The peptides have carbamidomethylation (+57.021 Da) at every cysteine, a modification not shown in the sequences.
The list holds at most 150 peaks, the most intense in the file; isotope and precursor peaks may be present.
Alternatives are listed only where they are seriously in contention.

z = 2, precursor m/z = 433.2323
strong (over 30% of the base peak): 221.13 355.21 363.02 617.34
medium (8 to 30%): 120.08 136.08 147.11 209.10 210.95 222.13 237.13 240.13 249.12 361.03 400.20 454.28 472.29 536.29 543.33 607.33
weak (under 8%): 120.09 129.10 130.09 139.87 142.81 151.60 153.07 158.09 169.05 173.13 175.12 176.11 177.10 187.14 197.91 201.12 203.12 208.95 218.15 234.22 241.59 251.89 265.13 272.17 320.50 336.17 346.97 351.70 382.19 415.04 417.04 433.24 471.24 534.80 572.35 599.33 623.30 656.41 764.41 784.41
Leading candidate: TFYVHAK
Match confidence: 0.99
Modifications: none
Formula: C42H60N10O10
Calculated mass: 864.4494 Da
Share of listed intensity explained: 59%
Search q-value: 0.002
Peptide ends: one end was not made by the enzyme
Explained peaks: {"120.08": "imm F", "129.10": "y1-H2O", "130.09": "y1-NH3", "136.08": "imm Y", "147.11": "y1", "201.12": "y2-NH3", "209.10": "internal HA", "218.15": "y2", "221.13": "a2", "222.13": "a2 isotope", "237.13": "internal VH", "249.12": "b2", "355.21": "y3", "400.20": "internal YVH", "454.28": "y4", "471.24": "internal YVHA", "617.34": "y5", "764.41": "y6"}

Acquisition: Species listed for the study: Spodoptera frugiperda and Trichoplusia ni. The sample: strain: High Five; material: cells; extract: tryptic peptides, high pH reversed-phase prefractionated; method: MaxQuant Andromeda peak list, HCD FTMS. Protease: trypsin. Charge deconvolution was applied to those fragments whose charge was readable.